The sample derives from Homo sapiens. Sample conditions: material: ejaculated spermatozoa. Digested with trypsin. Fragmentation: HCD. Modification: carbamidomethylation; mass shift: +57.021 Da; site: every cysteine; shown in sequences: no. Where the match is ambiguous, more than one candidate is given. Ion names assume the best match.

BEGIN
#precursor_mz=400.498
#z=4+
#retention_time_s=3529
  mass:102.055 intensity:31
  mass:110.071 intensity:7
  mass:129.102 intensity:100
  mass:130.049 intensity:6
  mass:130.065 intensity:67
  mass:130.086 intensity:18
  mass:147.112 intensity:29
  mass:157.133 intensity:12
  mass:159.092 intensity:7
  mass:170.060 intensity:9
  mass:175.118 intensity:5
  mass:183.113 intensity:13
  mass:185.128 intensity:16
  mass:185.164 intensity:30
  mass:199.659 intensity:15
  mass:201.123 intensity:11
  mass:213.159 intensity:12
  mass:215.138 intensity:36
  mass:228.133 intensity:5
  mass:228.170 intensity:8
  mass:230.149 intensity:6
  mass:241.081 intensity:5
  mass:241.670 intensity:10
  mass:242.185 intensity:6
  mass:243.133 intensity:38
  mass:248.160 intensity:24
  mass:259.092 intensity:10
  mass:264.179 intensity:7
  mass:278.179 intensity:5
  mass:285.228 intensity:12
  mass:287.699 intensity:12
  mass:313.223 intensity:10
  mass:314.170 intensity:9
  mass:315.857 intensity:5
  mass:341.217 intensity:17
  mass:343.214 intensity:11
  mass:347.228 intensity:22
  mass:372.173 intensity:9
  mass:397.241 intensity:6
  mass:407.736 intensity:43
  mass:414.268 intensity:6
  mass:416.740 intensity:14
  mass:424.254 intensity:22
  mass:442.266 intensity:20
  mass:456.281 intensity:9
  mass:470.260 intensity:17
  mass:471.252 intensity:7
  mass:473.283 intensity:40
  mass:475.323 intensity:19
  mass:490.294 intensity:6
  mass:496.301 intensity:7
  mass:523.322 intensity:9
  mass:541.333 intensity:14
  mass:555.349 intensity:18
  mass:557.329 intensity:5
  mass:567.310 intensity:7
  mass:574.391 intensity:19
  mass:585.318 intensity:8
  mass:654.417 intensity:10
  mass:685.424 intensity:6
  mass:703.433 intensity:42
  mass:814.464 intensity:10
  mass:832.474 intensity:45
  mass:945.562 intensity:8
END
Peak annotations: Imm-E (102.055), y1-H2O (129.102), y1-NH3 (130.086), y1 (147.112), AL-CO internal (157.133), VT-H2O internal (183.113), AL internal (185.128), VL-CO internal (185.164), VT internal (201.123), VL internal (213.159), LE-CO internal (215.138), VK internal (228.170), y2-H2O (230.149), EE-H2O internal (241.081), b2 (242.185), LE internal (243.133), y2 (248.160), EE internal (259.092), b5++ (278.179), a3 (285.228), y5++ (287.699), b3 (313.223), ALE internal (314.170), y8+++ (315.857), y6-H2O++ (343.214), y3 (347.228), LEE internal (372.173), y7-H2O++ (407.736), y7++ (416.740), KALE internal (442.266), EVKV internal (456.281), y8++ (473.283), y4 (475.323), b5 (555.349), y5 (574.391), b6 (654.417), y6-H2O (685.424), y6 (703.433), y7-H2O (814.464), y7 (832.474), y8 (945.562)
Shortlist: {"IKALEVLEEVKVTK": "98%"}
Mods: none
Molecular formula: C73H131N17O22
Monoisotopic mass: 1597.9655 Da
Explained intensity: 75%
Cleavages seen: 11 of 13
Protein match: T-complex protein 1 subunit zeta-2 (CCT6B, Q92526)
Taxon: Homo sapiens
Neutral mass: 1597.963 Da